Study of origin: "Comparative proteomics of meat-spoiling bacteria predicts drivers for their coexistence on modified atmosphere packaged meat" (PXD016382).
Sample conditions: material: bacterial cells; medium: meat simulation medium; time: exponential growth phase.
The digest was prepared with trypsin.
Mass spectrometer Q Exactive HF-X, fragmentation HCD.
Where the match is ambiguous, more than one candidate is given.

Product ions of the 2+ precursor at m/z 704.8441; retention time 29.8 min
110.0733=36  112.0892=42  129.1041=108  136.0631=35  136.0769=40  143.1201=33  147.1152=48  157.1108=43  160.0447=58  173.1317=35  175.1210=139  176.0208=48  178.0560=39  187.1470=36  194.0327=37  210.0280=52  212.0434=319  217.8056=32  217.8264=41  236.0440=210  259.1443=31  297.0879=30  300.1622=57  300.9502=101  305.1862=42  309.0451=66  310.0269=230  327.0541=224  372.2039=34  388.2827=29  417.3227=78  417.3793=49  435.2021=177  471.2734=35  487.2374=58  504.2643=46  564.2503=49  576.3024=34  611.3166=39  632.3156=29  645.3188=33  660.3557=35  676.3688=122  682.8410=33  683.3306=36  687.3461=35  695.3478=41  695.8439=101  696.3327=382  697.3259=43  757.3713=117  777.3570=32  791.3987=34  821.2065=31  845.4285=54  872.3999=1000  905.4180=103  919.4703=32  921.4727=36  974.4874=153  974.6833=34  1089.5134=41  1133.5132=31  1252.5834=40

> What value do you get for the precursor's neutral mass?
1407.674 Da, found by subtracting 1.00728 from the m/z and multiplying the difference by 2.

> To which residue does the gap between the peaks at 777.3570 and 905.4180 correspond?
The gap comes to 128.0610. The residue that fits is glutamine (Q), residue mass 128.0586.

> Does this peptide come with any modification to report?
Modifications to report: none.

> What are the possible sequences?
RYDEGGVQPMTR, 99%

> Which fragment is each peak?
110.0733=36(none)  112.0892=42(R-NH3 immonium)  129.1041=108(none)  136.0631=35(none)  136.0769=40(Y immonium)  143.1201=33(none)  147.1152=48(none)  157.1108=43(y(1)-H2O)  160.0447=58(none)  173.1317=35(none)  175.1210=139(y(1))  176.0208=48(none)  178.0560=39(none)  187.1470=36(none)  194.0327=37(none)  210.0280=52(none)  212.0434=319(none)  217.8056=32(none)  217.8264=41(none)  236.0440=210(none)  259.1443=31(y(2)-NH3)  297.0879=30(none)  300.1622=57(none)  300.9502=101(none)  305.1862=42(none)  309.0451=66(none)  310.0269=230(none)  327.0541=224(none)  372.2039=34(none)  388.2827=29(none)  417.3227=78(none)  417.3793=49(none)  435.2021=177(b(3))  471.2734=35(none)  487.2374=58(y(4)-NH3)  504.2643=46(y(4))  564.2503=49(b(4))  576.3024=34(none)  611.3166=39(none)  632.3156=29(y(5))  645.3188=33(none)  660.3557=35(none)  676.3688=122(none)  682.8410=33(none)  683.3306=36(none)  687.3461=35(none)  695.3478=41(none)  695.8439=101(parent-H2O²⁺)  696.3327=382(parent-NH3²⁺)  697.3259=43(none)  757.3713=117(none)  777.3570=32(b(7))  791.3987=34(none)  821.2065=31(none)  845.4285=54(y(8))  872.3999=1000(none)  905.4180=103(b(8))  919.4703=32(none)  921.4727=36(none)  974.4874=153(y(9))  974.6833=34(none)  1089.5134=41(y(10))  1133.5132=31(b(10))  1252.5834=40(y(11))

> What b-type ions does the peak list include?
b3, b4, b7, b8 and b10.